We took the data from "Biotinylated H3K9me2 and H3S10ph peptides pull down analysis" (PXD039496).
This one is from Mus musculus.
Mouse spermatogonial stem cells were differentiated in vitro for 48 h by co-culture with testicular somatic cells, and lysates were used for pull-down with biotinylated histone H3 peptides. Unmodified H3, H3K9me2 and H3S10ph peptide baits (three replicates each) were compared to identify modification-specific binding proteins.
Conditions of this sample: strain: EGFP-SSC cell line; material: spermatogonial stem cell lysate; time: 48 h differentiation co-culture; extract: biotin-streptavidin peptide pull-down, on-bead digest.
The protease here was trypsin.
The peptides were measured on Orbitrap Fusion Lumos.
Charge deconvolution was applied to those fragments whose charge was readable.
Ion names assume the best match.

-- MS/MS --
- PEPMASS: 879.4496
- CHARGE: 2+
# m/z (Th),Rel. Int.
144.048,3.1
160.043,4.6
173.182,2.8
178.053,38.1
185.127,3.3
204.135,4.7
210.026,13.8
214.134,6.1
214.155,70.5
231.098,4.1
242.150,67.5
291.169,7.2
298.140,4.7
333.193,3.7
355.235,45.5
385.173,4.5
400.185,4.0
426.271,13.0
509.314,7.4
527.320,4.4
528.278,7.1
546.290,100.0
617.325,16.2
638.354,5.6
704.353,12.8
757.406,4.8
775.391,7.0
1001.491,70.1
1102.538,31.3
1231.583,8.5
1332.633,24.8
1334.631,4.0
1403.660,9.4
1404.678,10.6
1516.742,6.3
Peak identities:
y2 +GK: 204.14
y3 +S: 291.17
y6 +PGT: 546.29
y7 +A: 617.33
y8 +S: 704.35
y9 +A: 775.39
y11 +PE: 1001.49
y12 +T: 1102.54
y13 +E: 1231.58
y14 +T: 1332.63
y15 +A: 1403.66
y16 +L: 1516.74
b2 +(+57.02)-AL: 242.15
b3 +L: 355.24
b4 +A: 426.27
b5 +T: 527.32
b7 +ET: 757.41
y6-H2O: 528.28
b5-H2O: 509.31
b6-H2O: 638.35
a2: 214.16
LA internal: 185.13
TE internal: 231.10
PEA internal: 298.14
PEAS internal: 385.17
PGTSG internal: 400.19
Best candidate: (+57.02)-ALLATETPEASAPGTSGK
Probability correct: 70%
Observed mass: 1756.885 Da